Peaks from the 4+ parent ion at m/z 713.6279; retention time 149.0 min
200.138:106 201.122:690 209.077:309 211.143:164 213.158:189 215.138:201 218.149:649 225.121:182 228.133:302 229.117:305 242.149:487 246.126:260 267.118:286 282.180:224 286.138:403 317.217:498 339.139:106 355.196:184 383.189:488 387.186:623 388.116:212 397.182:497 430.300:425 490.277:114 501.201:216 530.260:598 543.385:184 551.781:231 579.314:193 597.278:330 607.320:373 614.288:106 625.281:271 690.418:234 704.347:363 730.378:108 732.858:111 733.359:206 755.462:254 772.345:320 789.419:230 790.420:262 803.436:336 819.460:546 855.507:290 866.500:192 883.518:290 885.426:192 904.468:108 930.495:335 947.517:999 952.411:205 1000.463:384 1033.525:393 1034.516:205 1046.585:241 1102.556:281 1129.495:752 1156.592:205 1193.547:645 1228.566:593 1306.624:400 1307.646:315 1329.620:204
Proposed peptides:
- LQVEHPVTEC[+57.0215]ITGLDLVQEM[+15.9949]ILVAK, probability 0.99
Modified residues: carbamidomethylation on C10 and oxidation on M20 | Elemental formula: C125H211N31O40S2 | Monoisotopic mass: 2850.4871 Da | Explained intensity: 52% | Bonds covered: 15 of 24 | Protein match: Propionyl-CoA carboxylase alpha chain, mitochondrial (Pcca, Q91ZA3) | Position in protein: 350-374 | Protein's organism: Mus musculus | Residues whose order the peaks leave open: L1-Q2, V3-H5, P6-V7, T8-E9, I11-T12, L14-L16, A24-K25
Ions assigned:
y2-H2O 200.14
y2-NH3 201.12
int LV 213.16
int IT 215.14
y2 218.15
b2-NH3 225.12
int QV 228.13
int VE 229.12
b2 242.15
int GLD 286.14
y3 317.22
int TGLD 387.19
y4 430.30
y5 543.39
b10 2+ 597.28
b5 607.32
y6 690.42
b12 2+ 704.35
b13 2+ 732.86
y7-CH4SO 755.46
b7 803.44
y7 819.46
y8-CH4SO 883.52
y8-NH3 930.50
y8 947.52
b9 1033.53
y9 1046.59
b10 1193.55

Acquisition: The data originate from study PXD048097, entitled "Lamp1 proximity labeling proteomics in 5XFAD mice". Organism of origin: Mus musculus. The sample: treatment: proximity labeling with Lamp1 bait. The peptides come from proteins digested with trypsin. Spectra were recorded on Q Exactive using HCD fragmentation.